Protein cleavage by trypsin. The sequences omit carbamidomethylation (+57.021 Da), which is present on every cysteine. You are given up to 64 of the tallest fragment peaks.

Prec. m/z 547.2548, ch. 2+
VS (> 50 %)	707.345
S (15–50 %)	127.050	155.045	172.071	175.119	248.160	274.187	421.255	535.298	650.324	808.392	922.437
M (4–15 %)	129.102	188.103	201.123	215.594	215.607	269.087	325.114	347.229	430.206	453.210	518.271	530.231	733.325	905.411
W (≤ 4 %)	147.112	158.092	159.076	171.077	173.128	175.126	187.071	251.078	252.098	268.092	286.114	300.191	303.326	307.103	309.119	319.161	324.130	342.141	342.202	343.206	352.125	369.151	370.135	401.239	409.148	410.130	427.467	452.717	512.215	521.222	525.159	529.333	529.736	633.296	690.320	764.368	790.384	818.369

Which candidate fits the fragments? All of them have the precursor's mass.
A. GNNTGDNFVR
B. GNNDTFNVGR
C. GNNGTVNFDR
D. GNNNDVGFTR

A fits best. In terms of matched b and y ions, the counts are 10 for A, 5 for B, 6 for C and 5 for D.

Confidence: confident, 99%
Peak assignments: y1 = 175.12 | y2 = 274.19 | y3 = 421.26 | y4 = 535.30 | y5 = 650.32 | y6 = 707.35 | y7 = 808.39 | y8 = 922.44 | b2 = 172.07 | b3 = 286.11 | y1-17 = 158.09 | y4-17 = 518.27 | y5-17 = 633.30 | y6-17 = 690.32 | y7-18 = 790.38 | y8-17 = 905.41 | y8-18^2 = 452.72 | y8-17^2 = 453.21 | b2-17 = 155.05 | b3-17 = 269.09 | b4-18 = 369.15 | b4-17 = 370.14 | int TG = 159.08